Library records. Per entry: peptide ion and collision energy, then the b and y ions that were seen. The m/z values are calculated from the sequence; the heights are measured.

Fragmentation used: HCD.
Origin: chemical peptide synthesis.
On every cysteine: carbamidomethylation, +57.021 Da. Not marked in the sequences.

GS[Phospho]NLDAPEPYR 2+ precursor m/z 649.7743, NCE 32
(175.119,6) <y1+>
(331.169,2) <y5++>
(338.182,1) <y2+>
(435.235,27) <y3+>
(564.278,5) <y4+>
(661.330,100) <y5+>
(732.367,54) <y6+>
(847.394,60) <y7+>
(960.479,11) <y8+>

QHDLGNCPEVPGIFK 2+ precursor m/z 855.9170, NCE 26
(147.113,6) <y1+>
(266.125,5) <b2+>
(294.181,26) <y2+>
(381.152,5) <b3+>
(494.236,5) <b4+>
(551.257,4) <b5+>
(561.340,100) <y5+>
(660.408,6) <y6+>
(791.888,5) <y14++>
(886.503,26) <y8+>
(1046.534,7) <y9+>
(1150.495,19) <b10+>
(1217.598,18) <y11+>
(1330.682,6) <y12+>
(1445.709,15) <y13+>

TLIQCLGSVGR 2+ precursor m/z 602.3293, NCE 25
(175.119,3) <y1+>
(215.139,100) <b2+>
(232.140,19) <y2+>
(328.223,28) <b3+>
(331.209,7) <y3+>
(374.692,2) <y7++>
(418.241,13) <y4+>
(438.721,27) <y8++>
(456.282,10) <b4+>
(475.262,59) <y5+>
(495.263,85) <y9++>
(551.805,6) <y10++>
(588.346,33) <y6+>
(616.312,8) <b5+>
(729.396,5) <b6+>
(748.377,83) <y7+>
(786.418,2) <b7+>
(873.450,1) <b8+>
(876.436,92) <y8+>
(972.518,2) <b9+>
(989.520,54) <y9+>

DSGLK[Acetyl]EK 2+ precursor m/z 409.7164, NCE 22
(147.113,26) <y1+>
(203.066,33) <b2+>
(260.088,4) <b3+>
(276.155,12) <y2+>
(308.687,6) <y5++>
(352.203,25) <y6++>
(446.261,48) <y3+>
(559.345,18) <y4+>
(616.366,100) <y5+>
(703.398,9) <y6+>

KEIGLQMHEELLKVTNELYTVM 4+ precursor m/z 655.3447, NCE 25
(150.058,100) <y1+>
(249.127,21) <y2+>
(350.174,1) <y3+>
(533.771,1) <b9++>
(598.292,4) <b10++>
(599.313,1) <y10++>
(654.834,64) <b11++>
(655.855,46) <y11++>
(665.019,13) <b17+++>
(702.714,33) <b18+++>
(711.376,9) <b12++>
(731.043,3) <y18+++>
(757.068,34) <b19+++>
(775.424,7) <b13++>
(790.751,55) <b20+++>
(823.773,6) <b21+++>
(824.958,3) <b14++>
(875.482,3) <b15++>
(997.025,3) <b17++>
(1053.567,9) <b18++>
(1135.099,4) <b19++>
(1185.622,4) <b20++>

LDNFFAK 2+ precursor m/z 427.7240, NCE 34
(147.113,32) <y1+>
(218.150,50) <y2+>
(229.118,26) <b2+>
(343.161,7) <b3+>
(365.218,64) <y3+>
(512.287,26) <y4+>
(626.330,51) <y5+>
(637.298,3) <b5+>
(741.357,100) <y6+>